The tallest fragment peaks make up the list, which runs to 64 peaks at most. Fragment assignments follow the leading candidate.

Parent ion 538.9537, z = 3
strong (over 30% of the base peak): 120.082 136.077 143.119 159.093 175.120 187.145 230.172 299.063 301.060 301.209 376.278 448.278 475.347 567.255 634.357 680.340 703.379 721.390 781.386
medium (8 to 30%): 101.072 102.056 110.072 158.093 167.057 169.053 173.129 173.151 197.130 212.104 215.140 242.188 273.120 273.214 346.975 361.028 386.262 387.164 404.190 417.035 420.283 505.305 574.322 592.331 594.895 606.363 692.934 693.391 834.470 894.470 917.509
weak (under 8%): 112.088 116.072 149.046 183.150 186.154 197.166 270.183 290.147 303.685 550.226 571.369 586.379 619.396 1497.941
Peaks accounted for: 175.120 [y(1) +R]; 290.147 [y(2) +D]; 404.190 [y(3) +N]; 567.255 [y(4) +Y]; 680.340 [y(5) +L]; 781.386 [y(6) +T]; 894.470 [y(7) +L]; 301.209 [b(1) +[+229.1629]-A]; 448.278 [b(2) +F]; 634.357 [b(3) +W]; 721.390 [b(4) +S]; 834.470 [b(5) +L]; 158.093 [y(1)-NH3]; 273.120 [y(2)-NH3]; 387.164 [y(3)-NH3]; 550.226 [y(4)-NH3]; 703.379 [b(4)-H2O]; 917.509 [b(6)-H2O]; 273.214 [a(1)]; 420.283 [a(2)]; 606.363 [a(3)]; 693.391 [a(4)]; 187.145 [int(LT-CO)]; 197.130 [int(LT-H2O)]; 215.140 [int(LT)]; 112.088 [immonium R-NH3]; 120.082 [immonium F]; 136.077 [immonium Y]; 159.093 [immonium W]; 230.172 [whole tag]
ID: [+229.1629]-AFWSLTLYNDR
Posterior probability: 0.99
PTMs: a TMT 6/10/11-plex tag on the N-terminus | Calculated mass: 1613.8405 Da | Backbone bonds with an ion: 10 of 10 | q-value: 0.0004 | Protein: DUF1254 domain-containing protein (H16_B1582, Q0K0V5) | Species: Cupriavidus necator | Measured neutral mass: 1613.839 Da

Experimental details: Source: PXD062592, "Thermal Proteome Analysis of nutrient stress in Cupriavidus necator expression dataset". The sample analysed here came from Cupriavidus necator H16. Conditions of this sample: strain: H16; material: cells. Digested with trypsin. Acquisition was done on Q Exactive. The software merged each recognised isotope cluster into one peak at charge 1.